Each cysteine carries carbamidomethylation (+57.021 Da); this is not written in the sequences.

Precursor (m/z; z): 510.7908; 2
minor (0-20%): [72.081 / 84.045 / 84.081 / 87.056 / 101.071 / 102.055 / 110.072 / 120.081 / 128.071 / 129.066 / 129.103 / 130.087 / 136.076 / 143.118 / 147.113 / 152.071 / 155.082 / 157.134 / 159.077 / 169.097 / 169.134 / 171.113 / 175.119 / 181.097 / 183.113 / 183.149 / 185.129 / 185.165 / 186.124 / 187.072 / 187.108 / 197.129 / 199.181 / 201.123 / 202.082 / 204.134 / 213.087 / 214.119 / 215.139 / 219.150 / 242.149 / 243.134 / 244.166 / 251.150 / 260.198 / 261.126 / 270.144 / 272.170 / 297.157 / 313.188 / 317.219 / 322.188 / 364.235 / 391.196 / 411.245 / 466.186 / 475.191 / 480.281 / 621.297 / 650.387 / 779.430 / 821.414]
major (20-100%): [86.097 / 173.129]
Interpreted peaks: 147.113 y1 | 260.198 y2 | 317.219 y3 | 480.281 y4 | 650.387 y6 | 779.430 y7 | 129.066 b2 | 242.149 b3 | 129.103 y1-H2O | 130.087 y1-NH3 | 101.071 a2 | 143.118 GL-CO internal | 157.134 AI-CO internal | 159.077 EG-CO internal | 171.113 GL internal | 185.129 AI internal | 187.072 EG internal | 215.139 IE-CO internal | 243.134 IE internal | 391.196 GLYG internal | 84.045 imm(E-H2O) | 84.081 imm(K-NH3) | 86.097 imm(L/I) | 102.055 imm(E) | 136.076 imm(Y)
Peptide: GAIEGLYGLK
Confidence: 99%
Matched intensity: 54%; Precursor neutral mass: 1019.567 Da

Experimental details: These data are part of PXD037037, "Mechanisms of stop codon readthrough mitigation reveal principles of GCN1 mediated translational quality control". The study's record names Caenorhabditis elegans and Homo sapiens. Proteolysis was carried out with trypsin. Precursors were fragmented using HCD; instrument: Q Exactive HF.